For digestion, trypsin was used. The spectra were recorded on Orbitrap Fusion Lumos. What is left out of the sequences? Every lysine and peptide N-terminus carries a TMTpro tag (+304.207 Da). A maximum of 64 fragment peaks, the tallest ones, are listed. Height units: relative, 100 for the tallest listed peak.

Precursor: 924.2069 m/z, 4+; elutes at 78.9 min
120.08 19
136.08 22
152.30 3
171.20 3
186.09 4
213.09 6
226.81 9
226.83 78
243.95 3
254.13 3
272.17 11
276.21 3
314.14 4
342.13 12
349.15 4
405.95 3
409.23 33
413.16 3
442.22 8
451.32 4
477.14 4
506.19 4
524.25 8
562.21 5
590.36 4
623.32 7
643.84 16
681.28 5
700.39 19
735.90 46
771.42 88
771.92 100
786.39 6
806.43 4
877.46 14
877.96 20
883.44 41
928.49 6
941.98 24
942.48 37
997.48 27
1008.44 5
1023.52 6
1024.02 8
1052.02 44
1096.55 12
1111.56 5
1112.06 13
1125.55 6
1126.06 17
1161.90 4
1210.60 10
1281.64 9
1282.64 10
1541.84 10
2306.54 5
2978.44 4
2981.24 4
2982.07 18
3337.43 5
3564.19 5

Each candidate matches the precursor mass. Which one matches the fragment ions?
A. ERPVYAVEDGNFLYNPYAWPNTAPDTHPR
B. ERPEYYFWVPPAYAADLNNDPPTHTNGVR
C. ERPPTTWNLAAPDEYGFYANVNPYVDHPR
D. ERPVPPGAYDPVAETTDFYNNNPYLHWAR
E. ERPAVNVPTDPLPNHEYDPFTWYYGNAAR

Candidate C. Matching the b and y ions to the spectrum gives 3 for A, 1 for B, 22 for C, 2 for D and 1 for E.

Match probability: 99%
Ions assigned: 272.17: y2, 409.23: y3, 524.25: y4, 623.32: y5, 786.39: y6, 883.44: y7, 442.22: y7++, 997.48: y8, 1096.55: y9, 1210.60: y10, 1281.64: y11, 590.36: b2, 643.84: b8++, 700.39: b9++, 735.90: b10++, 1541.84: b11, 771.42: b11++, 877.46: b13++, 941.98: b14++, 1023.52: b15++, 1052.02: b16++, 1125.55: b17++, 186.09: int(AN), 213.09: int(PD), 342.13: int(PDE), 349.15: int(YAN), 413.16: int(APDE), 562.21: int(PDEYG), 120.08: imm(F), 136.08: imm(Y), 771.92: b11++ iso1, 877.96: b13++ iso1, 942.48: b14++ iso1, 1024.02: b15++ iso1, 1126.06: b17++ iso1, 1282.64: y11 iso1